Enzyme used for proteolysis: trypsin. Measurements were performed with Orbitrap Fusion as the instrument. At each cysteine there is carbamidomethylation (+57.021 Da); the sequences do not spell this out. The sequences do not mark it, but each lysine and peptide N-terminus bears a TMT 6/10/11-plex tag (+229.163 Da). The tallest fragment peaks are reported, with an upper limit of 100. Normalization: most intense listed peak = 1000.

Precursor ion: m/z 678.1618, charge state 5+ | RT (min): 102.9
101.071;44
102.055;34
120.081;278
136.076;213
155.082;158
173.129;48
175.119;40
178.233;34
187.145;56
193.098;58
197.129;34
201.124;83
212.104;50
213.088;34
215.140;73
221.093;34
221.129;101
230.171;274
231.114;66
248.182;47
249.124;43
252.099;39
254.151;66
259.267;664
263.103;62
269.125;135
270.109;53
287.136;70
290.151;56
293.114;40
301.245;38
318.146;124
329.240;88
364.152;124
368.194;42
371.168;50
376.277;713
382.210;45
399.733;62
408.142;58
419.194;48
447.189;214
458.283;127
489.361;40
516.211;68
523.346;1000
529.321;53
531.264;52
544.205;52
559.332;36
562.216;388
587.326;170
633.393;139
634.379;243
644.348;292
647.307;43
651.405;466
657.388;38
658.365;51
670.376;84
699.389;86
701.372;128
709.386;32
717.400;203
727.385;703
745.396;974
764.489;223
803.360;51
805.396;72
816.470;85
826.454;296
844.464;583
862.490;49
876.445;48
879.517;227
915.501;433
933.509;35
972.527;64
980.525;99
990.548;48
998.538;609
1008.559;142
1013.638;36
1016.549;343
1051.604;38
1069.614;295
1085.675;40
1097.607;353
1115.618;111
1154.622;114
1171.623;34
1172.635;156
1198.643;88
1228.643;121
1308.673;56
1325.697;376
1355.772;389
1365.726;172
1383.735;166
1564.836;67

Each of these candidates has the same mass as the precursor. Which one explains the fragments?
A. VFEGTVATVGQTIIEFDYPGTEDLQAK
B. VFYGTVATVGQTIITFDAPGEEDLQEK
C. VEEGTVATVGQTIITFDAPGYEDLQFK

Selected: C, VEEGTVATVGQTIITFDAPGYEDLQFK.

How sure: 0.99
Fragment matches: y1 at 376.277, y2 at 523.346, y3 at 651.405, y4 at 764.489, y5 at 879.517, y6 at 1008.559, y7 at 1171.623, y8 at 1228.643, y9 at 1325.697, b1 at 329.240, b2 at 458.283, b3 at 587.326, b4 at 644.348, b5 at 745.396, b6 at 844.464, b7 at 915.501, b8 at 1016.549, b9 at 1115.618, b10 at 1172.635, y3-H2O at 633.393, y3-NH3 at 634.379, y5-NH3 at 862.490, y6-H2O at 990.548, y9-NH3 at 1308.673, b5-H2O at 727.385, b6-H2O at 826.454, b8-H2O at 998.538, b9-H2O at 1097.607, b10-H2O at 1154.622, b12-H2O at 1383.735, a1 at 301.245, a3 at 559.332, a5 at 717.400, a6 at 816.470, internal-PG at 155.082, internal-TV-CO at 173.129, internal-TI-CO at 187.145, internal-GY-CO at 193.098, internal-TI-H2O at 197.129, internal-TV at 201.124, internal-TI at 215.140, internal-GY at 221.093, internal-TF-CO at 221.129, internal-TF-H2O at 231.114, internal-TF at 249.124, internal-FD at 263.103, internal-GQT-H2O at 269.125, internal-GQT at 287.136, internal-YE at 293.114, internal-PGY at 318.146, internal-TFD at 364.152, internal-YED at 408.142, internal-PGYE at 447.189, internal-PGYED at 562.216, immonium Q at 101.071, immonium E at 102.055, immonium F at 120.081, immonium Y at 136.076, whole tag at 230.171